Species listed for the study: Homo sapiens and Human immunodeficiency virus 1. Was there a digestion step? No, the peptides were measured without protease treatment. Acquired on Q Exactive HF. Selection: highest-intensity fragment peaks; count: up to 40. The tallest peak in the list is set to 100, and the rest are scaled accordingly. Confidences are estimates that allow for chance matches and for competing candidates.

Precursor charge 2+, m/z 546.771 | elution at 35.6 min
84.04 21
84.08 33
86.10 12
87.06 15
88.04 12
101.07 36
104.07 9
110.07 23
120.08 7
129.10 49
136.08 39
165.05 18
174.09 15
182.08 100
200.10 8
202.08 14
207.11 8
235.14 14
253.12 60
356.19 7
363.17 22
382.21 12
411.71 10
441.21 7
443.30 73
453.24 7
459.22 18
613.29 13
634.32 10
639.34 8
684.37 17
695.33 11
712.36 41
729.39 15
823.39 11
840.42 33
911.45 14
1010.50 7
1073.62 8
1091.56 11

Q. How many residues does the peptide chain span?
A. Residue count: 10.

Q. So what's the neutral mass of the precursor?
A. Using (m/z − 1.00728) × 2, the mass is 1091.527 Da.

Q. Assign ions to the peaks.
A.
m/z 182.08: y_1
m/z 253.12: y_2
m/z 634.32: y_6
m/z 202.08: b_2
m/z 459.22: b_4
m/z 613.29: b_6
m/z 712.36: b_7
m/z 840.42: b_8
m/z 911.45: b_9
m/z 363.17: y_3-18
m/z 441.21: b_4-18
m/z 695.33: b_7-17
m/z 823.39: b_8-17
m/z 411.71: b_8-18^2
m/z 87.06: a_1
m/z 174.09: a_2
m/z 684.37: a_7
m/z 200.10: internal QA
m/z 356.19: internal GVQA
m/z 382.21: internal PGVQ
m/z 453.24: internal PGVQA
m/z 84.04: imm. E-18
m/z 84.08: imm. K-17
m/z 101.07: imm. Q
m/z 136.08: imm. Y

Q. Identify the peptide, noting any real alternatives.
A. NSKEPGVQAY
Confidence: very high
Also possible: nothing close

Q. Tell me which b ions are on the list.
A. b2, b4, b6, b7, b8 and b9.

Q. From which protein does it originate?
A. Phosphatidylinositol 4-kinase beta (PI4KB, Q9UBF8, Homo sapiens), residues 150 to 159.

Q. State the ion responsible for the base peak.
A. The peak at m/z 182.08 comes from y_1, that is, the last residue (Y), charge 1+.